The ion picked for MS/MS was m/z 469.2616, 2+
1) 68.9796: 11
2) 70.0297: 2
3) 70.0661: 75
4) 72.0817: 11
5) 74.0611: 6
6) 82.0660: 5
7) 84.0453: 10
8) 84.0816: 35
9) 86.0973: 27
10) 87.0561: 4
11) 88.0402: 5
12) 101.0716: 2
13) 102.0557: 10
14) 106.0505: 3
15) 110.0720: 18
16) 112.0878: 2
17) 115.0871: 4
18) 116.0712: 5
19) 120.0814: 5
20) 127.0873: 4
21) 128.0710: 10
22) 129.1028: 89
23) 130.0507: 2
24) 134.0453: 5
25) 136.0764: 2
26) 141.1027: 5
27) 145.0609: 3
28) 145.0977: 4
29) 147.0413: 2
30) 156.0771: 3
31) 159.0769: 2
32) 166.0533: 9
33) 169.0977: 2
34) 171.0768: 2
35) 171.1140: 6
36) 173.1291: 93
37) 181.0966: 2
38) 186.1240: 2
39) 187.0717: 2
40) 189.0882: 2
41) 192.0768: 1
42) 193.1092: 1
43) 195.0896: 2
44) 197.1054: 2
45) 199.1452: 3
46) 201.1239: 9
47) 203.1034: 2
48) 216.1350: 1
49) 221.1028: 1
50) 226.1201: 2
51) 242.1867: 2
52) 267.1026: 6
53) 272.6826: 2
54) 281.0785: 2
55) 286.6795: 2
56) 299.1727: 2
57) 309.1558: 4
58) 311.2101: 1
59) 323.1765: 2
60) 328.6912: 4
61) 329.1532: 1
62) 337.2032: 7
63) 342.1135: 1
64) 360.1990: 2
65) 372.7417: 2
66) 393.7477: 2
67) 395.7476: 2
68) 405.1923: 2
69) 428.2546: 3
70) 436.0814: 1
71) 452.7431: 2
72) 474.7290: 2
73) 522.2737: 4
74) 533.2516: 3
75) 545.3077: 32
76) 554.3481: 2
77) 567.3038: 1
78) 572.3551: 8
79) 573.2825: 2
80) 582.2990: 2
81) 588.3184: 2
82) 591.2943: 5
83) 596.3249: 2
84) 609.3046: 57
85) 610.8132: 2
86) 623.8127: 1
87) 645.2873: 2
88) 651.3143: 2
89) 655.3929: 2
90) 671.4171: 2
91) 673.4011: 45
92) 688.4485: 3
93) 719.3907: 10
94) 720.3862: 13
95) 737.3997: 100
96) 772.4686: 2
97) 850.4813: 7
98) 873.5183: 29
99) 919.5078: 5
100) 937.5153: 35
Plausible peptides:
#1 SLKSRVTM[Oxidation], probability 99%
Mods: oxidation on M8 | Chemical formula: C38H72N12O13S | Theoretical neutral mass: 936.5063 Da | Mass error: +2.6 ppm | Explained intensity: 55% | Protein match: Immunoglobulin heavy variable 4-28 (IGHV4-28, A0A0C4DH34) | Protein's organism: Homo sapiens | Neutral mass: 936.509 Da | Order not shown by the fragments: none
Peak identities:
| m/z | ion |
|---|---|
| 72.0817 | V immonium |
| 74.0611 | T immonium |
| 84.0816 | K-NH3 immonium |
| 86.0973 | L/I immonium |
| 102.0557 | y1-CH4SO |
| 112.0878 | R-NH3 immonium |
| 166.0533 | y1 |
| 173.1291 | a2 |
| 201.1239 | b2 |
| 203.1034 | y2-CH4SO |
| 267.1026 | y2 |
| 286.6795 | b5++ |
| 311.2101 | b3-H2O |
| 360.1990 | y6-H2O++ |
| 522.2737 | y4 |
| 545.3077 | y5-CH4SO |
| 554.3481 | b5-H2O |
| 572.3551 | b5 |
| 591.2943 | y5-H2O |
| 609.3046 | y5 |
| 671.4171 | b6 |
| 673.4011 | y6-CH4SO |
| 719.3907 | y6-H2O |
| 737.3997 | y6 |
| 772.4686 | b7 |
| 850.4813 | y7 |
| 937.5153 | prec |

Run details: Sample origin: Homo sapiens. A protease was not used on the sample before the peptides were measured. Instrument: Q Exactive.